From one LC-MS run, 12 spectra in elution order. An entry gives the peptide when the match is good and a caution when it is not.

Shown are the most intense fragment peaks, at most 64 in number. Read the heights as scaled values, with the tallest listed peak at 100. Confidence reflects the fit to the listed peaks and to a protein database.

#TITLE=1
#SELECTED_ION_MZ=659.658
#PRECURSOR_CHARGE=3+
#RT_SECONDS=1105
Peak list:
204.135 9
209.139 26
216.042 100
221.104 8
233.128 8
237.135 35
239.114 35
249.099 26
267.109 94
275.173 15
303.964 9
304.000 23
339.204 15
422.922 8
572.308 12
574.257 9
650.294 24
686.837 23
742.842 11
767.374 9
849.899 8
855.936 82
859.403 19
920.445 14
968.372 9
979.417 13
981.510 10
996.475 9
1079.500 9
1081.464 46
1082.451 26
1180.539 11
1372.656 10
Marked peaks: y2+ +GK (204.135), y3+ +A (275.173), y6+ +PAE (572.308), y9+ +SAE (859.403), y10+ +H (996.475), y14+ (1372.656), y14++ (686.837), y17++ +PLQ (855.936), y18++ +E (920.445), b2+ +HE (267.109), b2-H2O+ (249.099), b14-H2O++ (742.842), a2+ (239.114), int(PLQ) (339.204)
Putative peptide: HEPLQPAAHHSAEPAEAGK - 0.90

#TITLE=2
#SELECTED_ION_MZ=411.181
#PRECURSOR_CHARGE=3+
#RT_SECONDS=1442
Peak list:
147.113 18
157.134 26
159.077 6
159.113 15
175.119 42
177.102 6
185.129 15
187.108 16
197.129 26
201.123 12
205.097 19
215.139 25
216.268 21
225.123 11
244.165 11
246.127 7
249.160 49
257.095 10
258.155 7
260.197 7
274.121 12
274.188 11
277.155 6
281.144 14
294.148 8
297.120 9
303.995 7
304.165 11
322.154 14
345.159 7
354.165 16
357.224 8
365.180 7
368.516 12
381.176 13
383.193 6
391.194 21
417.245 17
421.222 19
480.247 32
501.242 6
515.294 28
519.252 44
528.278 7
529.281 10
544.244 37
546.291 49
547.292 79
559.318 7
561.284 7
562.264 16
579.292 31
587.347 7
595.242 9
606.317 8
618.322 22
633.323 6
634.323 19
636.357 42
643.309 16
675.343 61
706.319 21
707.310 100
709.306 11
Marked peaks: y1+ +K (147.113), y2+ +P (244.165), y3+ +M(ox) (391.194), y5-NH3++ (294.148)
Putative peptide: MPDM(ox)HVNM(ox)PK - 0.65 / M(ox)PDMHVNM(ox)PK - 0.20
The fragments leave the site open.
Further peaks fit a co-eluting peptide: FGVQSER/2 at m/z 411.71, with y1+ (175.119), b2+ (205.097), b3+ (304.165), y4+ (519.252), y5+ (618.322), y6+ (675.343)

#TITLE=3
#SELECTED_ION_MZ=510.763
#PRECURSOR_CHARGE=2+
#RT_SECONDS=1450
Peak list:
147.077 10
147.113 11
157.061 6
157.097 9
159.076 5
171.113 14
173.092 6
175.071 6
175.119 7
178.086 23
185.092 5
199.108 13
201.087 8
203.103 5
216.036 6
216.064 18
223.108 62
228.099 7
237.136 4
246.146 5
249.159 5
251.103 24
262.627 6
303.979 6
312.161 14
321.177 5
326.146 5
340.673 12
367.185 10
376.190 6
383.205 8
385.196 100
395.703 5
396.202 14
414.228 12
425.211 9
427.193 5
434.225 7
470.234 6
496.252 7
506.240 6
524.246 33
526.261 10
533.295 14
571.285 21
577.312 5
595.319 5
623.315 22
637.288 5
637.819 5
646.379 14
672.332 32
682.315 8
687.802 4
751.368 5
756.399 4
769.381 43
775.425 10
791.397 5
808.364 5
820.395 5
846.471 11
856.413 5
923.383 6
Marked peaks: y1+ +K (147.113), y4+ +TEG (434.225), y5+ +V (533.295), y6+ +I (646.379), y7+ +E (775.425), y8+ +A (846.471), b2+ +SS (175.071), b2-H2O+ (157.061), b3-H2O+ (228.099), b9-H2O+ (856.413), a2+ (147.077)
Putative peptide: SSAEIVTEGK - 0.90

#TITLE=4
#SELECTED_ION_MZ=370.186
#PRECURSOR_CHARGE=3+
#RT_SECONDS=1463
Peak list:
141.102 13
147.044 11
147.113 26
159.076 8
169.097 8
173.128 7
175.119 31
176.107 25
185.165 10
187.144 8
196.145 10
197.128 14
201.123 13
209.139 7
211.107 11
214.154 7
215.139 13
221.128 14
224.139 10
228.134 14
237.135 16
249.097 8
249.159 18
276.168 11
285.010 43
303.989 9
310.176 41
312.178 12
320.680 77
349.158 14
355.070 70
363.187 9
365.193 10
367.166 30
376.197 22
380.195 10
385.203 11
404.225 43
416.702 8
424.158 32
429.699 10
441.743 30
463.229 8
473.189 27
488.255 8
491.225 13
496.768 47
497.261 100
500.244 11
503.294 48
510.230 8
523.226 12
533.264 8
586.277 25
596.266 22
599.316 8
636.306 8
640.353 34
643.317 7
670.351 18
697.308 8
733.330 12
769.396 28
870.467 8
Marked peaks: y1+ +K (147.113), y2+ +Y (310.176), y5+ +GND (596.266), y6+ +H (733.330), y6++ (367.166), y7++ +V (416.702), a2+ (249.159)
Putative peptide: YLVHGNDYK - 0.90

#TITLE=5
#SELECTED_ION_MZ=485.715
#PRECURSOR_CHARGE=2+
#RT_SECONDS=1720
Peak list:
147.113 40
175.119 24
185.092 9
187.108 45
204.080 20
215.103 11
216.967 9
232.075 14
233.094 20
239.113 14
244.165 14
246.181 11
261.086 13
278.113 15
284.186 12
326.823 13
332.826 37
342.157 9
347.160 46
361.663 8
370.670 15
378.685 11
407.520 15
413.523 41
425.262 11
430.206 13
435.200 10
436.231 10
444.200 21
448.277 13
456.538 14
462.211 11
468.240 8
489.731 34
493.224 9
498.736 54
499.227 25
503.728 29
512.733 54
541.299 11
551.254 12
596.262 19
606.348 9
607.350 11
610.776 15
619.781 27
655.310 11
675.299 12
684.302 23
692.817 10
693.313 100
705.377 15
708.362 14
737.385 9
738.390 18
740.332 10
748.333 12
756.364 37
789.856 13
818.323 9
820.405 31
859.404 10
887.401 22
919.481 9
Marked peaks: y1+ +R (175.119), y3+ +FN (436.231), y4+ +C(cam) (596.262), y5+ +P (693.313), y5++ (347.160), b2+ +YN (278.113), b2-NH3+ (261.086)
Putative peptide: YNPC(cam)FNR - 0.95
Further peaks fit a co-eluting peptide: HTTERDFHVDEQTTVK/4 at m/z 486.49, with y1+ (147.113), b2+ (239.113), y2+ (246.181), y4+ (448.277), y6+ (705.377), b6+ (740.332), y7+ (820.405), b7+ (887.401)

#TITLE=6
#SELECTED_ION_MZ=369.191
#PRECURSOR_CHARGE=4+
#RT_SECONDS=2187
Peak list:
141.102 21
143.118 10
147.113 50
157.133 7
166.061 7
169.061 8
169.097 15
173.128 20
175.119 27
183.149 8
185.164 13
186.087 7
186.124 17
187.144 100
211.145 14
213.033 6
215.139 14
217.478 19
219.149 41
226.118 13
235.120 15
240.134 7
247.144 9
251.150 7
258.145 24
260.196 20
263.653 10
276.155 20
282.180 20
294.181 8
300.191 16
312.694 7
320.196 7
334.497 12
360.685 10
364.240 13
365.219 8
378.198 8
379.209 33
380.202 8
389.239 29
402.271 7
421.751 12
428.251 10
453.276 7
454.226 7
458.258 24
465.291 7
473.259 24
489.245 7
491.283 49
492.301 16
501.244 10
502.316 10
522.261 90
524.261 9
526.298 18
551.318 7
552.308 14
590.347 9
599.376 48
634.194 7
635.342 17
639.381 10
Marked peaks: y1+ +K (147.113), y2+ +L (260.196), y6++ (378.198), b4+ (428.251), a2+ (185.164)
Putative peptide: LVNTSGFNM(ox)SFLK - 0.65

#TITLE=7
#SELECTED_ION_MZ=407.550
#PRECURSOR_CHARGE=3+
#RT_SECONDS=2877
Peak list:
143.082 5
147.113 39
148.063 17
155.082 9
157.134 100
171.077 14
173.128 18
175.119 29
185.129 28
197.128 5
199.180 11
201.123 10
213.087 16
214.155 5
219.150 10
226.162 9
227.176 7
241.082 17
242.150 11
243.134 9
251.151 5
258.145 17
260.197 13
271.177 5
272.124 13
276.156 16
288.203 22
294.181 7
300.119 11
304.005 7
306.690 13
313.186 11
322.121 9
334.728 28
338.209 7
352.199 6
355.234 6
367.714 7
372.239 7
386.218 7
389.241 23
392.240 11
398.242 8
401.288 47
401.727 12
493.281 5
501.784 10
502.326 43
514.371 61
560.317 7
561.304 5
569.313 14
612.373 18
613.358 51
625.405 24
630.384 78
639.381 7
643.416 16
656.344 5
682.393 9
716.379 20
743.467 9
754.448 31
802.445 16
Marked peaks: y1+ +K (147.113), y2+ +I (260.197), y4+ +EI (502.326), y5+ +H (639.381), y6+ +Y (802.445), y6++ (401.727), y8++ +SL (501.784), b2-CH4SO+ (155.082), precursor-CH4SO+++ (386.218)
Putative peptide: AM(ox)SLYHEIIK - 0.90

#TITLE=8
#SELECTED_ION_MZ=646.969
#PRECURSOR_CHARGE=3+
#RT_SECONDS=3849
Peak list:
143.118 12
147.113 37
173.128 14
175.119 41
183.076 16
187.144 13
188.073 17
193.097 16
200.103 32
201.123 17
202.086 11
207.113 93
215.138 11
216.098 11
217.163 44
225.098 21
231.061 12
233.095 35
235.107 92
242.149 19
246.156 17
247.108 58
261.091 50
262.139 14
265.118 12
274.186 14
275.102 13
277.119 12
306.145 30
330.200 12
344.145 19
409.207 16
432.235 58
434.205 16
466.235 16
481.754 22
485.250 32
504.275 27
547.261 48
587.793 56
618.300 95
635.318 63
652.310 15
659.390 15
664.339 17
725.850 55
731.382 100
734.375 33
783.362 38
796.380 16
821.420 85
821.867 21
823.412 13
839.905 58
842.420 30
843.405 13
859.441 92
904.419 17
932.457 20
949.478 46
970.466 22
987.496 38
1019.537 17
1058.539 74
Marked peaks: y1+ +R (175.119), y6+ (659.390), y6++ (330.200), y9++ +TSD (481.754), y11++ +PD (587.793), y12++ +E (652.310), y13++ +F (725.850), y14++ +D (783.362), y15++ +L (839.905), y16++ +E (904.419), b2+ +ME (261.091), a2+ (233.095)
Putative peptide: MELDFEPDTSDGGTLRR - 0.99
Further peaks fit a co-eluting peptide: DDIQSVMTEVR/2 at m/z 646.81, with b2+ (231.061), y2+ (274.186), b3+ (344.145), y4+ (504.275), y5+ (635.318), y7+ (821.420), y8+ (949.478)

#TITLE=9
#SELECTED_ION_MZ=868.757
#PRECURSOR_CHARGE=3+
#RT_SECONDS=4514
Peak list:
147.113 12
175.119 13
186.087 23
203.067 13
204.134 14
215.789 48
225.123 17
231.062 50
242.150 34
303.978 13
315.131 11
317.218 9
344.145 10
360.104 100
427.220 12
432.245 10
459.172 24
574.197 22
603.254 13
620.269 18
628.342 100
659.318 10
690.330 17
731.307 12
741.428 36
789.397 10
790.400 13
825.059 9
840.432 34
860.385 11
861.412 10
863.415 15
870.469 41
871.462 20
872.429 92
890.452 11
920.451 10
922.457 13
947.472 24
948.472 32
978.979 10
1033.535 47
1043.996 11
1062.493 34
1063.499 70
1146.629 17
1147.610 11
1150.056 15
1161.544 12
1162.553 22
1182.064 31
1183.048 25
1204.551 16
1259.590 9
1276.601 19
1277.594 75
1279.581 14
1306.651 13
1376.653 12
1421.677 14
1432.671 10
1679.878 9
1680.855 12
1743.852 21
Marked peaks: y1+ +R (175.119), y7+ (920.451), y9+ +HM(ox) (1204.551), y10++ +I (659.318), y11+ +D (1432.671), y14+ +PTI (1743.852), y14++ (872.429), y16++ +NV (978.979), y20++ (1182.064), b2+ +IQ (242.150), b8+ (861.412), y6-NH3+ (789.397), y14-CH4SO++ (840.432), y14-H2O++ (863.415), y20-CH4SO++ (1150.056), b2-NH3+ (225.123)
Putative peptide: IQGGYENVPTIDIHM(ox)NQINFER - 0.90

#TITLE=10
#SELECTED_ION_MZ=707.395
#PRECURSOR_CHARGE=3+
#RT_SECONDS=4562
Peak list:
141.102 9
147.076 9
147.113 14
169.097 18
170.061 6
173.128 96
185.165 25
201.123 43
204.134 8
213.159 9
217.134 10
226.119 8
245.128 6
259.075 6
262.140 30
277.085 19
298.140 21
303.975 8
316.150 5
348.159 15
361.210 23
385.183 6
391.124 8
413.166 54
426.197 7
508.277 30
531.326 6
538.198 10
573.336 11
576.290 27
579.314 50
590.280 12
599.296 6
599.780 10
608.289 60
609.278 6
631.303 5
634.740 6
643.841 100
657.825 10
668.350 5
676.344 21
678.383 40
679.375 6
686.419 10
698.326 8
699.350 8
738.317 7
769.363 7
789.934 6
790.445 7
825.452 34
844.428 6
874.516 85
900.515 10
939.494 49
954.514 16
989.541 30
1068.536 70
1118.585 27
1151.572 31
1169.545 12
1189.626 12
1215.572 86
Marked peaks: y1+ +K (147.113), y2+ +G (204.134), y6+ (573.336), y7+ +I (686.419), y9+ +DV (900.515), y15++ (789.934), y18++ +SEL (954.514), b2+ +VI (213.159), b6+ (679.375), b12++ (668.350), a2+ (185.165)
Putative peptide: VISELHGKNIEDVIAQGIGK - 0.90
Further peaks fit a co-eluting peptide: TVM(ox)ENFVAFVDK/2 at m/z 708.35, with b2+ (201.123), y2+ (262.140), b3+ (348.159), y3+ (361.210), y4+ (508.277), y5+ (579.314), y6+ (678.383), b6+ (738.317), y7+ (825.452), y8+ (939.494), y9+ (1068.536), y10+ (1215.572)

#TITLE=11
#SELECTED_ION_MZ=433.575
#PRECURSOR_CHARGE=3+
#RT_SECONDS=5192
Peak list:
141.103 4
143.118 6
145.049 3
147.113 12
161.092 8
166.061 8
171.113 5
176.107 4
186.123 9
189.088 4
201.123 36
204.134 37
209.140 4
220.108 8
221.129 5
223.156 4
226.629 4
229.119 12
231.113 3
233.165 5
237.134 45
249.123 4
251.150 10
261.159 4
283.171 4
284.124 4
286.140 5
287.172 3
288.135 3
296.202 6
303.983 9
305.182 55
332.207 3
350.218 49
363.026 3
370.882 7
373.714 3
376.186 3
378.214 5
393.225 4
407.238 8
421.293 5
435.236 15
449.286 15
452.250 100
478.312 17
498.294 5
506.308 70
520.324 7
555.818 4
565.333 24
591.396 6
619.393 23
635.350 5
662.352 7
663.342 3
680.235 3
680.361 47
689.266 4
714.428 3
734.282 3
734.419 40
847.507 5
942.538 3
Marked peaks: y1+ +K (147.113), y6+ (714.428), y8+ +DL (942.538), y10++ +PA (555.818), y10+++ (370.882), b2+ +TS (189.088), b3+ +P (286.140), a2+ (161.092)
Putative peptide: TSPADLVHLAFK - 0.90
Further peaks fit a co-eluting peptide: VHLVGIDIFTGK/3 at m/z 433.59, with y2+ (204.134), b2+ (237.134), y3+ (305.182), b3+ (350.218), b4+ (449.286), y4+ (452.250), b5+ (506.308), y5+ (565.333), b6+ (619.393), y6+ (680.361), b7+ (734.419), b8+ (847.507)

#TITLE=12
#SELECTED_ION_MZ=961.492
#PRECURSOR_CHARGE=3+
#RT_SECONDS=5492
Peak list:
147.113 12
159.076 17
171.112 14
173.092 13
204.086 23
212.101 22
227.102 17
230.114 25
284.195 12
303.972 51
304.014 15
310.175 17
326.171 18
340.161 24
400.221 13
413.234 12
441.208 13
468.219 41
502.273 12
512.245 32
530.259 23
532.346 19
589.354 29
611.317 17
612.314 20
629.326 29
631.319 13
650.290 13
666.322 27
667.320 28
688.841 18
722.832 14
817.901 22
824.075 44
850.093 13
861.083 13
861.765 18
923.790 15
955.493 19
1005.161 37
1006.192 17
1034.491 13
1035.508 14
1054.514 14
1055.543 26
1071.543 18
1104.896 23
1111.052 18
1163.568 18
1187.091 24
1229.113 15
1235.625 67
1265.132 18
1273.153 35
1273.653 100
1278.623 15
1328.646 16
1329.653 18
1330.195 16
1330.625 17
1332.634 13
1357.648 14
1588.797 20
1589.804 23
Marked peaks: y1+ +K (147.113), y2+ +Y (310.175), y10++ (589.354), y21++ (1235.625), y24+++ +GIE (923.790), b2+ +LG (171.112), b3+ +I (284.195), b4+ +E (413.234), b21++ (1187.091), b22-NH3++ (1229.113), b23-NH3++ (1278.623), precursor-H2O+++ (955.493)
Putative peptide: LGIEPSTDHYYQVSDIRDALVTVYK - 0.90

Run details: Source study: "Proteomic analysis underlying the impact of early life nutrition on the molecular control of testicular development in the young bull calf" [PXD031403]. Source organism: Bos taurus. The sample: material: testes parenchyma. Proteolysis was carried out with trypsin. Instrument: Q Exactive, HCD.